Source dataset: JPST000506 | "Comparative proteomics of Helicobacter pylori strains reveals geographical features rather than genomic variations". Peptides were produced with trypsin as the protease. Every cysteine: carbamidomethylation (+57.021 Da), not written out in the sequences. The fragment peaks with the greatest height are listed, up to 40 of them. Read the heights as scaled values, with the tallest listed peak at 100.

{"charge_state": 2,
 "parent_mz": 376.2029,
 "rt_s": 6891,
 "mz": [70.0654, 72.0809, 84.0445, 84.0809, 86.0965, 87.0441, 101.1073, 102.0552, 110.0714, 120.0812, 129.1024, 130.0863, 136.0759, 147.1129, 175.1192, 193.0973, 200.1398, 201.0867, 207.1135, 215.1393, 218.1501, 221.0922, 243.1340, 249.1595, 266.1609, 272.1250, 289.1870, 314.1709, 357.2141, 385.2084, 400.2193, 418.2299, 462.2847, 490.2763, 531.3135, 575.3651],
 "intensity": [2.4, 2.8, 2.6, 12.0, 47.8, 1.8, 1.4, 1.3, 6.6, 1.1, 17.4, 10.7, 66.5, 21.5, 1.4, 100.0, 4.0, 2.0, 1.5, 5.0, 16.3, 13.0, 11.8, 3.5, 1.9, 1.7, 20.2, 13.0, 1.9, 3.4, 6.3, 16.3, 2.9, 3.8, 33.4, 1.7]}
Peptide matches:
#1 GYLEAAK, 0.99
Precursor error: +0.1 ppm; Explained intensity: 93%; Observed mass: 750.391 Da; Residues whose order the peaks leave open: G1-Y2
Peaks accounted for: 84.0445 immonium E-H2O, 84.0809 immonium K-NH3, 86.0965 immonium L/I, 101.1073 immonium K, 102.0552 immonium E, 129.1024 y1-H2O, 130.0863 y1-NH3, 136.0759 immonium Y, 147.1129 y1, 193.0973 a2, 200.1398 y2-H2O, 201.0867 internal EA, 215.1393 internal LE-CO, 218.1501 y2, 221.0922 b2, 243.1340 internal LE, 266.1609 y5++, 272.1250 internal EAA, 289.1870 y3, 314.1709 internal LEA, 385.2084 internal LEAA, 400.2193 y4-H2O, 418.2299 y4, 531.3135 y5